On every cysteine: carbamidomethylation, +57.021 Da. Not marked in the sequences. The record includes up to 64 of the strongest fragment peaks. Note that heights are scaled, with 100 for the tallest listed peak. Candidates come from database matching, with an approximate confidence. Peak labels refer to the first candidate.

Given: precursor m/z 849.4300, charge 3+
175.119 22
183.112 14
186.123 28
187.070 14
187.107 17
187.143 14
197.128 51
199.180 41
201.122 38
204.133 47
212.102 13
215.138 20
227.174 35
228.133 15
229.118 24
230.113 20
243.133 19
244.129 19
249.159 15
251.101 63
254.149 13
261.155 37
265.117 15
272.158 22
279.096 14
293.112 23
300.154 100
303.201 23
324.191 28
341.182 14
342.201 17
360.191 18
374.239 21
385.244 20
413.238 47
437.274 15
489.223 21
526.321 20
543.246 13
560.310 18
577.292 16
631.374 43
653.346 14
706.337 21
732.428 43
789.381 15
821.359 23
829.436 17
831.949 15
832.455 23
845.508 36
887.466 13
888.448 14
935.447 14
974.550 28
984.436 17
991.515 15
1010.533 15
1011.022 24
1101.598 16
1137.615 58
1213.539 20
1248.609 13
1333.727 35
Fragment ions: 261.155 -> y2 +NK, 374.239 -> y3 +L, 631.374 -> y6 +GSI, 732.428 -> y7 +T, 845.508 -> y8 +L, 974.550 -> y9 +E, 1137.615 -> y10 +Y, 1333.727 -> y12 +PV, 279.096 -> b2 +DY, 577.292 -> b5 +GKI, 706.337 -> b6 +E, 821.359 -> b7 +D, 984.436 -> b8 +Y, 543.246 -> b9^2 +T, 1213.539 -> b10 +Q, 244.129 -> y2-17, 560.310 -> y10-18^2, 251.101 -> a2, 254.149 -> internal LTG-18, 272.158 -> internal LTG, 360.191 -> internal PVY
Possible peptides:
- DYGKIEDYTQPVYELTGSILNK (confidence 0.99)
Chemical formula: C115H176N26O39
Mass error: +3.7 ppm
Share of listed intensity explained: 37%
Bond coverage: 14 of 21
Taxon: Phaeodactylum tricornutum
Measured neutral mass: 2545.268 Da

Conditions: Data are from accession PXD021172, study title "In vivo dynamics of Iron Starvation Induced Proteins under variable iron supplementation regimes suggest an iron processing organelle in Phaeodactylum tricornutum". Taxon: Phaeodactylum tricornutum. Proteolysis was carried out with trypsin. Instrument | Q Exactive Plus.